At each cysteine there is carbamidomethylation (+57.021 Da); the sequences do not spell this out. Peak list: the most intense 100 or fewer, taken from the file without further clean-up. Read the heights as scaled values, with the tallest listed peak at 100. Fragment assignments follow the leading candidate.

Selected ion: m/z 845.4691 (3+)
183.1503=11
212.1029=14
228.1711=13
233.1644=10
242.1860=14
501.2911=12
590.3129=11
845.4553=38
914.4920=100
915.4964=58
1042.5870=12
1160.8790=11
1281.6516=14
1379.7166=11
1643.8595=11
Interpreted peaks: 590.31 y6, 914.49 y10, 1042.59 y11, 228.17 b2, 1379.72 b13, 242.19 internal LK, 915.50 y10 M+1
First choice: KVLGSFLFTGDDVLKPAGVLSGGEK 0.60

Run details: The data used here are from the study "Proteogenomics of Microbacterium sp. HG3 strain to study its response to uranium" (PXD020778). The sample analysed here came from Microbacterium sp. Sample conditions: strain: HG3. Cleaved with trypsin. Which instrument? Q Exactive HF.